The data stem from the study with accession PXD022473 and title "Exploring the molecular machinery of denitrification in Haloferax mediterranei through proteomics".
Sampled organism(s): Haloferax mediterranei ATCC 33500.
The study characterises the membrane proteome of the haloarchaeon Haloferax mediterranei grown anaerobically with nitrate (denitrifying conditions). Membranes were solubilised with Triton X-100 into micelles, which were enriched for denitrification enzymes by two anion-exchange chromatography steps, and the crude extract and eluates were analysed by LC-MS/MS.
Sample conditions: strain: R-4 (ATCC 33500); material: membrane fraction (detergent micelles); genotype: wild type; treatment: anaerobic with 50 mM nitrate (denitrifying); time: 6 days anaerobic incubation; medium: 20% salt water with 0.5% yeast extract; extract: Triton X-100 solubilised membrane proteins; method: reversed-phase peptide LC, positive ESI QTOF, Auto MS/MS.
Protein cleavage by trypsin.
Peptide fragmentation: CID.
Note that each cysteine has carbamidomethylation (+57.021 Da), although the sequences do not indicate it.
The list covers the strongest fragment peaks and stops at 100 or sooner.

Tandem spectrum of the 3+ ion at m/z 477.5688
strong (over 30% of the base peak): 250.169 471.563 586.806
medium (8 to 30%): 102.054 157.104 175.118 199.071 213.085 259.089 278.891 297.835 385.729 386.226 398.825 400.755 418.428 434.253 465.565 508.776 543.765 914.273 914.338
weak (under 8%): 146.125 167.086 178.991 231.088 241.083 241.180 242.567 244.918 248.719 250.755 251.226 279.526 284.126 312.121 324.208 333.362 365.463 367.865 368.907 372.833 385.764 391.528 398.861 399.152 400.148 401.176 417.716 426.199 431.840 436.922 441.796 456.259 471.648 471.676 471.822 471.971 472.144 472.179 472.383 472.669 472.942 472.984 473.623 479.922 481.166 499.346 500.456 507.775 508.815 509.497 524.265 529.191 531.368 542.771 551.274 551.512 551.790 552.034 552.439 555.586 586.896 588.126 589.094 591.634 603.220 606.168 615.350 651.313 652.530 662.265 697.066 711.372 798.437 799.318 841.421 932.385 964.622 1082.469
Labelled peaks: 175.118 is y1+; 250.169 is y4++; 385.729 is y6++; 507.775 is y8++; 551.274 is y9++; 586.806 is y10++; 651.313 is y11++; 259.089 is b2+; 542.771 is y9-NH3++; 241.083 is b2-H2O+; 312.121 is b3-H2O+; 399.152 is b4-H2O+; 799.318 is b7-H2O+; 914.338 is b8-H2O+; 102.054 is a1+; 471.563 is prec-H2O+++; 401.176 is internal-EDR
Rank 1: EEASEDRDPVKR 0.98
Calculated monoisotopic mass: 1429.6797 Da | Mass error: +3.4 ppm | Protein: Electron transfer flavoprotein alpha subunit (etfA1, I3R858) | Protein positions: 97-108 | Protein's organism: Haloferax mediterranei